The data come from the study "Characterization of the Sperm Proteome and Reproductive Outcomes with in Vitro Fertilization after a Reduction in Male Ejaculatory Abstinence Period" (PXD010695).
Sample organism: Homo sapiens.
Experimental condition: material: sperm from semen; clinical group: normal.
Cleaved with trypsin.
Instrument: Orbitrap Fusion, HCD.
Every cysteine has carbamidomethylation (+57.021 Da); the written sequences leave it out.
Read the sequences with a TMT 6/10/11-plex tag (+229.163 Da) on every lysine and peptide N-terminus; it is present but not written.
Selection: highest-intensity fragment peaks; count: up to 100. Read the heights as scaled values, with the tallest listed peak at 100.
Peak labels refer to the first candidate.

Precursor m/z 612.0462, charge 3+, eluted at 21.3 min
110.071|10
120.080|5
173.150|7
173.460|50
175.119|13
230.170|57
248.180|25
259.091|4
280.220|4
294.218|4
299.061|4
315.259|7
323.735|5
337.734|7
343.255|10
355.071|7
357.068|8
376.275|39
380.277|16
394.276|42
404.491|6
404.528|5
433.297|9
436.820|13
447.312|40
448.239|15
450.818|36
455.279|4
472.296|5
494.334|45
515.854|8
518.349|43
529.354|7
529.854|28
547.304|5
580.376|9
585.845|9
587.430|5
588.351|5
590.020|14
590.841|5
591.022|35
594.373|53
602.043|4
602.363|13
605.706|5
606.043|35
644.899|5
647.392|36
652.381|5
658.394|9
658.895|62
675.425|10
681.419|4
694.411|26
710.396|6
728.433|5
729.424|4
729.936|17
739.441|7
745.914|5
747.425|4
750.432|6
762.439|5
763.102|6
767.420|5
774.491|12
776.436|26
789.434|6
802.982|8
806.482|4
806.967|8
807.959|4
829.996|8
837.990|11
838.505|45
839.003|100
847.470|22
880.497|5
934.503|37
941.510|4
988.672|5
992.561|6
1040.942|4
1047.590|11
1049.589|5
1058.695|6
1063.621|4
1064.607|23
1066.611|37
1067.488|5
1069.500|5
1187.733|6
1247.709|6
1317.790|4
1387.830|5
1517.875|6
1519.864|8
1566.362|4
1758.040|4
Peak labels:
* 376.275 = y1 +K
* 447.312 = y2 +A
* 518.349 = y3 +A
* 647.392 = y4 +E
* 776.436 = y5 +E
* 847.470 = y6 +A
* 934.503 = y7 +S
* 1047.590 = y8 +L
* 1247.709 = y10 +SL
* 587.430 = b1 +K
* 294.218 = b1 2+
* 337.734 = b2 2+ +S
* 394.276 = b3 2+ +L
* 450.818 = b4 2+ +L
* 494.334 = b5 2+ +S
* 1058.695 = b6 +A
* 529.854 = b6 2+
* 1187.733 = b7 +E
* 594.373 = b7 2+
* 658.895 = b8 2+ +E
* 1387.830 = b9 +A
* 694.411 = b9 2+
* 729.936 = b10 2+ +A
* 606.043 = p-H2O 3+
* 259.091 = int(EE)
* 230.170 = intact tag
Top candidate: KSLLSAEEAAK
How sure: confident
Chemical formula: C73[13C]12H147N16[15N]3O24; Theoretical neutral mass: 1833.1180 Da; Matched intensity: 48%; Backbone bonds with an ion: 10 of 10; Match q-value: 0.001; Protein: Staphylococcal nuclease domain-containing protein 1 (SND1, Q7KZF4); Residues: 641-651; Precursor neutral mass: 1833.117 Da; Residues the ladder does not order: none